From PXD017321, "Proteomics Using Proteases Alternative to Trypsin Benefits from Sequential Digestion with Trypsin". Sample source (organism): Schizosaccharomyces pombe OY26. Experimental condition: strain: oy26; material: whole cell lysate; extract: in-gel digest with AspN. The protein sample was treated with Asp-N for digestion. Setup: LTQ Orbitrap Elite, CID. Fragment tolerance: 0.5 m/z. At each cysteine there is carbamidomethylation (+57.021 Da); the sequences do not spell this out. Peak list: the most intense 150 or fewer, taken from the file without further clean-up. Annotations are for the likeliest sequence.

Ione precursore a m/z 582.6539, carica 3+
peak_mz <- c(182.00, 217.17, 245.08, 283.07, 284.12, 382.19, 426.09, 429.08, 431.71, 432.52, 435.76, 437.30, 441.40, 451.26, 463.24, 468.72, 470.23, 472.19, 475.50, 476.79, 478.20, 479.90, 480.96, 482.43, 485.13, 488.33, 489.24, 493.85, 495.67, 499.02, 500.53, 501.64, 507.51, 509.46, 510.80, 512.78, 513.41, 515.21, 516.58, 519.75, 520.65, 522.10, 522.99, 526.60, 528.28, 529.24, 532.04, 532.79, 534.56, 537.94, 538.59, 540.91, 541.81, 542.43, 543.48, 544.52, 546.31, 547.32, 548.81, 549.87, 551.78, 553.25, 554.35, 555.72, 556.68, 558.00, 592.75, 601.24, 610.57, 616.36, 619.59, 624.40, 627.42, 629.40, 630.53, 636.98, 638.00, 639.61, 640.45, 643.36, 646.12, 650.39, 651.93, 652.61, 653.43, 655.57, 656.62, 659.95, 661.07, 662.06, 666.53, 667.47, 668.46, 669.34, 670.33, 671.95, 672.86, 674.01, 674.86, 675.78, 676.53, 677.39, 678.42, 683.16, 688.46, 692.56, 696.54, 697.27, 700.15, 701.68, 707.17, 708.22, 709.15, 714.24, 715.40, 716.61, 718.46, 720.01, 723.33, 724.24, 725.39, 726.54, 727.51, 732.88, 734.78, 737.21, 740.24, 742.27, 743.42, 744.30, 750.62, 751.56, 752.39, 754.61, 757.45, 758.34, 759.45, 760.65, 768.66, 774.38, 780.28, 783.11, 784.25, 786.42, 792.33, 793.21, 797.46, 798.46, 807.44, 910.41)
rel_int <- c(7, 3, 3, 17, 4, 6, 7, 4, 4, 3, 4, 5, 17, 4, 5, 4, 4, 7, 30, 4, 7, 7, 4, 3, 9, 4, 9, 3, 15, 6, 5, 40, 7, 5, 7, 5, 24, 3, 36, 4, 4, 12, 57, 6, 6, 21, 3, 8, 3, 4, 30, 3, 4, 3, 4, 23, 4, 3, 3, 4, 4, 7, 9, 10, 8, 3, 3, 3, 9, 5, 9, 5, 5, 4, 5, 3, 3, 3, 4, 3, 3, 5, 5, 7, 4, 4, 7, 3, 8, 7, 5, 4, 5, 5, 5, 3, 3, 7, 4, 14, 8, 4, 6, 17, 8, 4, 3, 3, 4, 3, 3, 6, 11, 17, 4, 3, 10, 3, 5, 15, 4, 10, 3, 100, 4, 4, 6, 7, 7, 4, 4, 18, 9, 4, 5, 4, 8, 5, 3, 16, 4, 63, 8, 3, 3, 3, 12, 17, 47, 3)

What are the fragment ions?
283.07	y2
475.50	y8^2
683.16	y12^2
751.56	y13^2
501.64	y13^3
544.52	y14^3
245.08	b2
382.19	b3
797.46	b7
910.41	b8
619.59	b11^2
675.78	b12^2
732.88	b13^2
783.11	b14^2
610.57	b11-H2O^2

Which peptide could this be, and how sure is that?
DEHSKAELKKALITY
Reliability: 99%
Other possibilities: -